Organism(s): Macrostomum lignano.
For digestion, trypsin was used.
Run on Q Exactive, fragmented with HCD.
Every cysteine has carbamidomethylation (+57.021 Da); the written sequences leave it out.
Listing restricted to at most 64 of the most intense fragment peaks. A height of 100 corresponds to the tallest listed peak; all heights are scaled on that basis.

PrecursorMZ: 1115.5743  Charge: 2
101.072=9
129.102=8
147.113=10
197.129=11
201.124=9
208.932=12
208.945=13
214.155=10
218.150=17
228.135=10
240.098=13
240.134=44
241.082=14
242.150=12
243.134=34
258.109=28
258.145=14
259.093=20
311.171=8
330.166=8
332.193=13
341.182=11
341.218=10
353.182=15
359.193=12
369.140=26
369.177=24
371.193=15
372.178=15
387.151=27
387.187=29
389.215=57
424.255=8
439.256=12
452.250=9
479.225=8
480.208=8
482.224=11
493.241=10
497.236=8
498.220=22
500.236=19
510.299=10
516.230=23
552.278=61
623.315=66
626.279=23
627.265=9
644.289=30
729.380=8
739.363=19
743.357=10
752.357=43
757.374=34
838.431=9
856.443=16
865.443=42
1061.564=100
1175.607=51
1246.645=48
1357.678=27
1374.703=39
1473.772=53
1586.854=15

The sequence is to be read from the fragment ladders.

The 2+ precursor at m/z 1115.5743 corresponds to a neutral mass of 2229.134 Da.

y series, C-terminal end first, starting from the mass of water plus a proton (19.018):
y1 147.113: +128.095 = K
y2 218.150: +71.037 = A
y3 332.193: +114.043 = N
y4 389.215: +57.022 = G
y5 552.278: +163.063 = Y
y6 623.315: +71.037 = A
y7 752.357: +129.042 = E
y8 865.443: +113.086 = L/I
y10 1061.564: +196.121 = possibly P + V (order not shown)
y11 1175.607: +114.043 = N
y12 1246.645: +71.038 = A
y13 1374.703: +128.058 = Q
y14 1473.772: +99.069 = V
y15 1586.854: +113.082 = L/I
Last y ion to whole peptide (MH+): 643.29 = an unresolved gap

b ladder from the N-terminus, baseline proton = 1.007:
b(n) 258.145: +257.138 = possibly E + K, or R + T (order not shown)
b(n) 387.187: +129.042 = E
b(n) 516.230: +129.043 = E
b(n) 644.289: +128.059 = Q
b(n) 757.374: +113.085 = L/I
b(n) 856.443: +99.069 = V

That gives <gap 257.138>EEQLVQAN<gap 196.121>LEAYGNAK; these steps do not settle the rest. L is written for L/I.

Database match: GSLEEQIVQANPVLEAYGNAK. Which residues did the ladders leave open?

- GSL: calculated 257.138, observed 257.138
- PV: calculated 196.121, observed 196.121
Whole peptide: calculated 2229.128 Da, measured 2229.134.

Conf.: firm
Ion assignments: 147.113 (y1) | 218.150 (y2) | 332.193 (y3) | 389.215 (y4) | 552.278 (y5) | 623.315 (y6) | 752.357 (y7) | 865.443 (y8) | 1061.564 (y10) | 1175.607 (y11) | 1246.645 (y12) | 1374.703 (y13) | 1473.772 (y14) | 1586.854 (y15) | 258.145 (b3) | 387.187 (b4) | 516.230 (b5) | 644.289 (b6) | 757.374 (b7) | 856.443 (b8) | 129.102 (y1-H2O) | 201.124 (y2-NH3) | 1357.678 (y13-NH3) | 240.134 (b3-H2O) | 369.177 (b4-H2O) | 498.220 (b5-H2O) | 626.279 (b6-H2O) | 627.265 (b6-NH3) | 739.363 (b7-H2O) | 838.431 (b8-H2O) | 359.193 (a4) | 729.380 (a7) | 197.129 (int PV) | 214.155 (int QI-CO) | 228.135 (int VQ) | 240.098 (int EQ-H2O) | 241.082 (int EE-H2O) | 242.150 (int QI) | 243.134 (int LE) | 258.109 (int EQ) | 259.093 (int EE) | 311.171 (int NPV) | 330.166 (int SLE) | 341.218 (int QIV) | 353.182 (int EQI-H2O) | 369.140 (int EEQ-H2O) | 371.193 (int EQI) | 372.178 (int LEE) | 387.151 (int EEQ) | 424.255 (int NPVL) | 439.256 (int PVLE) | 500.236 (int LEEQ) | 101.072 (immonium Q)